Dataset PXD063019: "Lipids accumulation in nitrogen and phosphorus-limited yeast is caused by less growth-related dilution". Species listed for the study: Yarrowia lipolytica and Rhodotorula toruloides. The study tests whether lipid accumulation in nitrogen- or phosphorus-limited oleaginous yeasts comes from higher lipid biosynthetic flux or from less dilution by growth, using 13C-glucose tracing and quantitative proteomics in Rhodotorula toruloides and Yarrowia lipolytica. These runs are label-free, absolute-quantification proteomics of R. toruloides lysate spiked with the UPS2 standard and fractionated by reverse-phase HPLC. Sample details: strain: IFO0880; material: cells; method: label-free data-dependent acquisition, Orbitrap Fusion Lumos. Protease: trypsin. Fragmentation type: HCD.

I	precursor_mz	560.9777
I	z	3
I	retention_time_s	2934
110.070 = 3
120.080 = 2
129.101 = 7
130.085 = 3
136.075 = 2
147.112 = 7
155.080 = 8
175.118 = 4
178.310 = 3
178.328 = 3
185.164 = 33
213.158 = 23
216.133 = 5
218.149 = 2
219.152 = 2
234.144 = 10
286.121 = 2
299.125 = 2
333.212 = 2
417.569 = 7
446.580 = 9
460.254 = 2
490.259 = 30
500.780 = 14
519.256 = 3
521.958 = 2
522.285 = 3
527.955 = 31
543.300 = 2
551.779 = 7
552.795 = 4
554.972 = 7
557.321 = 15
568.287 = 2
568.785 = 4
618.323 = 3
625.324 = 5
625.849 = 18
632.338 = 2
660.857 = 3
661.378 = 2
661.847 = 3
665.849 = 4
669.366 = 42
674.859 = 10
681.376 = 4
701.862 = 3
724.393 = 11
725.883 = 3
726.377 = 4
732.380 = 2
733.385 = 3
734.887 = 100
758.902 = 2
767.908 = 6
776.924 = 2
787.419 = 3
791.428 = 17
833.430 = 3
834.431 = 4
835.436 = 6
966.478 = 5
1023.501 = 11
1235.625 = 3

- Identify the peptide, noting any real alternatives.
  VLMSHLGRPNGSVVSK (confidence 0.99)

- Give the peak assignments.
  147.112 is y1, 234.144 is y2, 333.212 is y3, 500.780 is y10++, 557.321 is y11++, 625.849 is y12++, 669.366 is y13++, 446.580 is y13+++, 734.887 is y14++, 490.259 is y14+++, 791.428 is y15++, 527.955 is y15+++, 213.158 is b2, 568.287 is b5, 681.376 is b6, 625.324 is b12++, 674.859 is b13++, 724.393 is b14++, 767.908 is b15++, 129.101 is y1-H2O, 130.085 is y1-NH3, 216.133 is y2-H2O, 660.857 is y13-NH3++, 725.883 is y14-H2O++, 726.377 is y14-NH3++, 665.849 is b13-H2O++, 758.902 is b15-H2O++, 185.164 is a2, 554.972 is precursor-H2O+++, 110.070 is imm(H)